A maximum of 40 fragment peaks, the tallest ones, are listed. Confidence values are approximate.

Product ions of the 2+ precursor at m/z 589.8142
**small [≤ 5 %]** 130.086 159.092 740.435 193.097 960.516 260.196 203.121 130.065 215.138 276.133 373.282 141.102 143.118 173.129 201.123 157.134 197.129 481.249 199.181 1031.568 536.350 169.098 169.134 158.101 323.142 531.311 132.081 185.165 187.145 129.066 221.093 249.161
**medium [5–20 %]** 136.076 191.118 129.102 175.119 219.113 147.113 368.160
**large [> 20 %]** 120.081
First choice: FAGYGFYLLK
Assignment confidence: very high, 99%
Alternatives: n/a
PTMs: none | Chemical formula: C61H83N11O13 | Monoisotopic mass: 1177.6172 Da | Mass error: -2.8 ppm | Bond coverage: 8 of 9 | Residues whose order the peaks leave open: G5-F6
Assigned peaks: 120.081 [imm. F], 129.066 [AG internal], 129.102 [y_1-18], 130.086 [y_1-17], 136.076 [imm. Y], 147.113 [y_1], 191.118 [a_2], 193.097 [GY-28 internal], 219.113 [b_2], 221.093 [GY internal], 260.196 [y_2], 276.133 [b_3], 368.160 [YGF internal], 373.282 [y_3], 536.350 [y_4], 740.435 [y_6], 960.516 [y_8], 1031.568 [y_9]

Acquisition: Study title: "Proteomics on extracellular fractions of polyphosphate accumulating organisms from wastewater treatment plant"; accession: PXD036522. Experimental condition: organism: polyphosphate accumulating organism enrichment (Ca. Accumulibacter, Dechloromonas); material: extracellular polymeric substances of enrichment biomass; treatment: 13C-acetate labelling; medium: mineral medium with acetate and yeast extract; setting: anaerobic-aerobic sequencing batch reactor, end of aerobic phase; extract: alkaline EPS extraction (0.1 M NaOH, 80 °C). The digesting enzyme was trypsin. The measurements used Q Exactive as the mass spectrometer and HCD for fragmentation.